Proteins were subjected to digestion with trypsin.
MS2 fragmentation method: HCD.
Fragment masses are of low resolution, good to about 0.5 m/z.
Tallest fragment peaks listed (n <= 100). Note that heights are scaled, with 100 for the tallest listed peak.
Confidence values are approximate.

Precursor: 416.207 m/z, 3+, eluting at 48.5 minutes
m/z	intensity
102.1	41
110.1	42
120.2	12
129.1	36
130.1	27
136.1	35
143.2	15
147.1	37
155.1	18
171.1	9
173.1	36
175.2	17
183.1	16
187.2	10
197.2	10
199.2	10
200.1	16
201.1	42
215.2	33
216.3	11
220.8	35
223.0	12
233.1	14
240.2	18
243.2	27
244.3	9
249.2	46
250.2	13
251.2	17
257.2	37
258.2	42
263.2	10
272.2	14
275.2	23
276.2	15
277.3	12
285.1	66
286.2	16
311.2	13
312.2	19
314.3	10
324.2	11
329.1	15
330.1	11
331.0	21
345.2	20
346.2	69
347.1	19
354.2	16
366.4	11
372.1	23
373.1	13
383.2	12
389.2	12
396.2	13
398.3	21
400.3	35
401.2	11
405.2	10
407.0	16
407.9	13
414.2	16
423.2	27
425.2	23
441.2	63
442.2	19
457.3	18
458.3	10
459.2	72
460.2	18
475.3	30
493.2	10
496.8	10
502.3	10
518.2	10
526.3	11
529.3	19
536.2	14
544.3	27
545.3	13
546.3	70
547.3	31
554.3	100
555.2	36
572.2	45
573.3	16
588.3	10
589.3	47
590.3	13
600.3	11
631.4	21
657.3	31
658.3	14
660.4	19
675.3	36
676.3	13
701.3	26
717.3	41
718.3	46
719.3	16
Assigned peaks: b4 = 459.2; y5 = 546.3; y3 = 346.2; b2 = 285.1; b4-H2O = 441.2; b5 = 572.2; imm. H = 110.1; a2 or y2-H2O = 257.2; y1 = 147.1; y1-H2O = 129.1; y6 = 675.3; y5 13C = 547.3; y4 = 475.3; b6 = 701.3; y2 = 275.2; b3 = 372.1; b4-H2O 13C = 442.2; b4 13C = 460.2; b3-H2O = 354.2; b5 13C = 573.3; y3-NH3 or y6-H2O^2 = 329.1; y6 13C = 676.3; imm. F = 120.2
Potential peptides:
* HFSSLEAEAQK, probability 0.99
Modifications: none | Chemical formula: C54H83N15O19 | Intensity explained: 34% | Bonds covered: 9 of 10 | Measured neutral mass: 1245.599 Da | Stretches of unproven order: H1-F2